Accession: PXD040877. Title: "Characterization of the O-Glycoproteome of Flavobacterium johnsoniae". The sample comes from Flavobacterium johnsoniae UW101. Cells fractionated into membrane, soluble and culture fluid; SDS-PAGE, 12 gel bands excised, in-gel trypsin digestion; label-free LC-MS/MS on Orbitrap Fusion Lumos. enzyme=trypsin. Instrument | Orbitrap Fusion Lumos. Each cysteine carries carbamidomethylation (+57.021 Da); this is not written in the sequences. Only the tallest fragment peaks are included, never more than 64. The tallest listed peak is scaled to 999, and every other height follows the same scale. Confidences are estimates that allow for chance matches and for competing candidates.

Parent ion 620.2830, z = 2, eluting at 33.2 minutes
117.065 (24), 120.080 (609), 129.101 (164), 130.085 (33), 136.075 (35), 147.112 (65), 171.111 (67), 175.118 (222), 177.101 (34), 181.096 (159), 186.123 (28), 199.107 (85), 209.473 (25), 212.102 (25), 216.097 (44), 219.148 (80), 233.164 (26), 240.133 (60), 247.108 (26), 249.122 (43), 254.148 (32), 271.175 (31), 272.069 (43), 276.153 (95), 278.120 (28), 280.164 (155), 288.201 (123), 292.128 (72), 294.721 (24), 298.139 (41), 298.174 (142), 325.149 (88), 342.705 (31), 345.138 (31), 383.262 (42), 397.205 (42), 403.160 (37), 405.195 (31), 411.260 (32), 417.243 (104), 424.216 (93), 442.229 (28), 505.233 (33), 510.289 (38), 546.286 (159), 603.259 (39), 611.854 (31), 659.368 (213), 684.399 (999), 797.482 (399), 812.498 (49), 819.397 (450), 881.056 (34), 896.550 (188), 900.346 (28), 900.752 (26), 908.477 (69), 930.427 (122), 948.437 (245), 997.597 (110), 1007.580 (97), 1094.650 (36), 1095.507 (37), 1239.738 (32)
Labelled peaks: [(175.118, "y1"), (288.201, "y2"), (417.243, "y3"), (546.286, "y4"), (659.368, "y5"), (819.397, "y6"), (948.437, "y7"), (1095.507, "y8"), (292.128, "b3"), (271.175, "y2-NH3"), (930.427, "y7-H2O"), (403.160, "b4-H2O"), (117.065, "a2"), (120.080, "immonium F")]
Candidate peptides: {"SGFECLEEIR": 0.99}
Modified residues: only the fixed ones
Theoretical neutral mass: 1238.5601 Da
Precursor error: -7.0 ppm
Cleavages seen: 8 of 9
Likely also present: GSPTVIPAEVIR (2+, m/z 619.86): b5 442.229, y6 684.399, y7 797.482, y8 896.550, y9 997.597, y10 1094.650